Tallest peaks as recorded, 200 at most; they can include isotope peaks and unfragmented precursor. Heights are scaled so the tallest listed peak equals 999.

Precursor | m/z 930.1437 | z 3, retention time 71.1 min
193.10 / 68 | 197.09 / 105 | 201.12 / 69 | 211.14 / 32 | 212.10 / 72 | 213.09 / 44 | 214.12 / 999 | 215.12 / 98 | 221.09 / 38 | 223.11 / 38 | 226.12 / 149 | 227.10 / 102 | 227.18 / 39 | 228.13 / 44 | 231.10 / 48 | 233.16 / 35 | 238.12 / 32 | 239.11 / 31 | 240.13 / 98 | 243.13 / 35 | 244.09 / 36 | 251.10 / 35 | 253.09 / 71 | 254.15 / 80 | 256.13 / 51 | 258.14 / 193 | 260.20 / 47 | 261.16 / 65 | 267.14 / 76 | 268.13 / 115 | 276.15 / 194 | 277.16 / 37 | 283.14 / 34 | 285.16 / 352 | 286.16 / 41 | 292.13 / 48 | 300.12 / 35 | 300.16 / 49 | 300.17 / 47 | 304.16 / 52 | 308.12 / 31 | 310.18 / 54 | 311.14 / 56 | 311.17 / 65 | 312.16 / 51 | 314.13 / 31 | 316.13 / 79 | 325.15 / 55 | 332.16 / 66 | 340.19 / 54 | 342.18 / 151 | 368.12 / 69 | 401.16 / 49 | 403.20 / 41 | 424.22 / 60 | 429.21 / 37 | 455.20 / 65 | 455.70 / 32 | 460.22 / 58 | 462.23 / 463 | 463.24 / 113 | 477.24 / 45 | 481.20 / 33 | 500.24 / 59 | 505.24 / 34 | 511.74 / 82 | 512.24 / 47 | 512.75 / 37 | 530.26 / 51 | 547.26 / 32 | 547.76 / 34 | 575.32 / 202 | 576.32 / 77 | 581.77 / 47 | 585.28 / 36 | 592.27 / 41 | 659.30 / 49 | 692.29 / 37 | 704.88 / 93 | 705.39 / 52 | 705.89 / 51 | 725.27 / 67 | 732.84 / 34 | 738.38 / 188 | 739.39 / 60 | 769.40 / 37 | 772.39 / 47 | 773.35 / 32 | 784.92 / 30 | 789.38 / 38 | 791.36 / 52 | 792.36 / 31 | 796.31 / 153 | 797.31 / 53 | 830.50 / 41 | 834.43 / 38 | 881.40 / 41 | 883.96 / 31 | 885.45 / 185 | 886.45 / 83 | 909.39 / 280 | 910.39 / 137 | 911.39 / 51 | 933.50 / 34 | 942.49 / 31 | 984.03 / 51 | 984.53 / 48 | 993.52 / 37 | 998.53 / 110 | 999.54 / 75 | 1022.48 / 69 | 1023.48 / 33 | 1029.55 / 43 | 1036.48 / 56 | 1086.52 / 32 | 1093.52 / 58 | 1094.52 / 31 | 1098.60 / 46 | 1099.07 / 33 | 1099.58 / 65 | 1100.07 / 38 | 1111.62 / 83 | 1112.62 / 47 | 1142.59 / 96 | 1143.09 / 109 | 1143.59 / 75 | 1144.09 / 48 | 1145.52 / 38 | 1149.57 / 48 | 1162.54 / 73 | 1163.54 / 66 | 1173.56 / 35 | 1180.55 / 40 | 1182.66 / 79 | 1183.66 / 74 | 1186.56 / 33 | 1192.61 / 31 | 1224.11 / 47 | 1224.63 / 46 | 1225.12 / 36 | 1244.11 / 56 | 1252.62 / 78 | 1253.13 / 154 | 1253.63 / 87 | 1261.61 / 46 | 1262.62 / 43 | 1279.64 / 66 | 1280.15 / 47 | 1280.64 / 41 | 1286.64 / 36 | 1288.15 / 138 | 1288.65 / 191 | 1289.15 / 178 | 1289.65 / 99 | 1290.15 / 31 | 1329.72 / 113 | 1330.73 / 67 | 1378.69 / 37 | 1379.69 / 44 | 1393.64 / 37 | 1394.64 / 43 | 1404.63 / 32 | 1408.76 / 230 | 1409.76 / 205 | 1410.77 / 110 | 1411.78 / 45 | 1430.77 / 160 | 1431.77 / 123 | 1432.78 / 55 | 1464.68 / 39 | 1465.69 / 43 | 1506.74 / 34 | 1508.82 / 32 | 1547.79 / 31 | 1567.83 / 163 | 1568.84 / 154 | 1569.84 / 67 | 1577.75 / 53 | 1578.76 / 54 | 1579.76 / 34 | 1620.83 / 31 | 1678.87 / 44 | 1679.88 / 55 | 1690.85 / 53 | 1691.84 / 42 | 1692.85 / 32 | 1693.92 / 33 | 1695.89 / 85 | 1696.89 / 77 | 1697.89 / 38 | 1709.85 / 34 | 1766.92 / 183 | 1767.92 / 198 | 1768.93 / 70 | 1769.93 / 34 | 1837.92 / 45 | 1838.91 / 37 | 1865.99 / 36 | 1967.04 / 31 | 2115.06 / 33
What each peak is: 276.15 -> y2, 462.23 -> y3, 575.32 -> y4, 738.38 -> y5, 885.45 -> y6, 998.53 -> y7, 1111.62 -> y8, 1182.66 -> y9, 1329.72 -> y10, 1430.77 -> y11, 1567.83 -> y12, 1695.89 -> y13, 1766.92 -> y14, 883.96 -> y14^2, 1865.99 -> y15, 933.50 -> y15^2, 1967.04 -> y16, 984.03 -> y16^2, 1099.07 -> y18^2, 1142.59 -> y19^2, 1224.11 -> y20^2, 1252.62 -> y21^2, 1288.15 -> y22^2, 214.12 -> b2, 285.16 -> b3, 342.18 -> b4, 505.24 -> b5, 592.27 -> b6, 1022.48 -> b10, 1093.52 -> b11, 258.14 -> y2-H2O, 223.11 -> y3-NH3^2, 1678.87 -> y13-NH3, 1244.11 -> y21-NH3^2, 1279.64 -> y22-NH3^2, 197.09 -> b2-NH3, 267.14 -> b3-H2O, 268.13 -> b3-NH3, 325.15 -> b4-NH3, 477.24 -> a5, 193.10 -> internal GY-CO, 201.12 -> internal TV, 213.09 -> internal TE-H2O, 221.09 -> internal GY, 227.18 -> internal LL, 228.13 -> internal VAG, 231.10 -> internal TE, 233.16 -> internal LF-CO, 239.11 -> internal HT, 251.10 -> internal YS, 261.16 -> internal LF, 277.16 -> internal YL, 283.14 -> internal FY-CO, 292.13 -> internal AGY, 300.17 -> internal LW, 308.12 -> internal GYS, 311.14 -> internal FY, 316.13 -> internal WE, 424.22 -> internal LFY, 429.21 -> internal LWE, 215.12 -> b2 M+1, 286.16 -> b3 M+1, 463.24 -> y3 M+1, 576.32 -> y4 M+1, 739.39 -> y5 M+1, 886.45 -> y6 M+1, 984.53 -> y16^2 M+1, 999.54 -> y7 M+1, 1023.48 -> b10 M+1, 1094.52 -> b11 M+1, 1099.58 -> y18^2 M+1, 1100.07 -> y18^2 M+2, 1112.62 -> y8 M+1, 1143.09 -> y19^2 M+1, 1143.59 -> y19^2 M+2, 1144.09 -> y19^2 M+3, 1183.66 -> y9 M+1, 1253.13 -> y21^2 M+1, 1253.63 -> y21^2 M+2, 1280.15 -> y22-NH3^2 M+1, 1280.64 -> y22-NH3^2 M+2, 1288.65 -> y22^2 M+1, 1289.15 -> y22^2 M+2, 1289.65 -> y22^2 M+3, 1330.73 -> y10 M+1, 1431.77 -> y11 M+1, 1432.78 -> y11 M+2, 1568.84 -> y12 M+1, 1569.84 -> y12 M+2, 1679.88 -> y13-NH3 M+1, 1696.89 -> y13 M+1, 1697.89 -> y13 M+2, 1767.92 -> y14 M+1, 1768.93 -> y14 M+2, 1769.93 -> y14 M+3
Call: NVAGYSTETVAQHTFALLFYLWEK
Assignment confidence: almost certain, 99%
Modifications: none | Molecular formula: C132H190N30O37 | Calculated mass: 2787.3908 Da | Precursor error: +6.6 ppm | Organism: Roseburia intestinalis
Likely also present: HDDIEDAIIASVVPNVMHSLEGAIIK [z=3] - 253.09 -> b2, 260.20 -> y2, 368.12 -> b3, 481.20 -> b4, 725.27 -> b6, 796.31 -> b7, 830.50 -> y8, 909.39 -> b8, 1098.60 -> y10, 1180.55 -> b11, 1378.69 -> b13, 1408.76 -> y13

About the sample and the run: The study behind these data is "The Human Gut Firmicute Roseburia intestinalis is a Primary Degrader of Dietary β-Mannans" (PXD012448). Sample from Roseburia intestinalis L1-82. Mid-exponential cultures; bead-beating lysis, TCA precipitation, SDS-PAGE cut into five slices, in-gel tryptic digestion, C18 ZipTip desalting; nanoLC-MS/MS on Q Exactive; MaxQuant label-free quantification. The peptides result from digestion with trypsin. Spectra from Q Exactive, fragmentation method HCD.